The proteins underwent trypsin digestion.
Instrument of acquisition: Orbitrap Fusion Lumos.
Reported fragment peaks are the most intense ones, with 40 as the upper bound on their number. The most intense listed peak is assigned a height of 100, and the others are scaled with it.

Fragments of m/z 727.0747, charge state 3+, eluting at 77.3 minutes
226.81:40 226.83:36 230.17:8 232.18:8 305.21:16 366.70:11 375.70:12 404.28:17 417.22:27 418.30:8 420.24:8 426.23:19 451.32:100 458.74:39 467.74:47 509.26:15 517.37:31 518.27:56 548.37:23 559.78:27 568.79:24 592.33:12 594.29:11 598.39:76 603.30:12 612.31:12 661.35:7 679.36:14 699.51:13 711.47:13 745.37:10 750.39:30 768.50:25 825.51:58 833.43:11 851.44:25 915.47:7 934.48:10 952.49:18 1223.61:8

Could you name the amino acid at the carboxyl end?
Residue: lysine (K).

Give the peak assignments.
m/z 451.32: y1
m/z 598.39: y2
m/z 825.51: y5
m/z 750.39: b5
m/z 768.50: y4
m/z 851.44: b6
m/z 952.49: b7
m/z 305.21: whole tag
m/z 679.36: b4
m/z 711.47: y3
m/z 592.33: b3
m/z 833.43: b6-H2O
m/z 934.48: b7-H2O
m/z 1223.61: b10-H2O
m/z 420.24: b1
m/z 661.35: b4-H2O

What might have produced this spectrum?
(+304.21)-DATSATTTTSLGGLFK(+304.21)
Probability: 99%

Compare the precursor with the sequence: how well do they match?
Against the calculated m/z of 727.0749, the error is -0.3 ppm.

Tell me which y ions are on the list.
y1, y2, y3, y4 and y5.

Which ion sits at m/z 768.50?
m/z 768.50 represents y4, namely the last 4 residues (GLFK), charge 1+.

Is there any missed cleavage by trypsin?
There are none.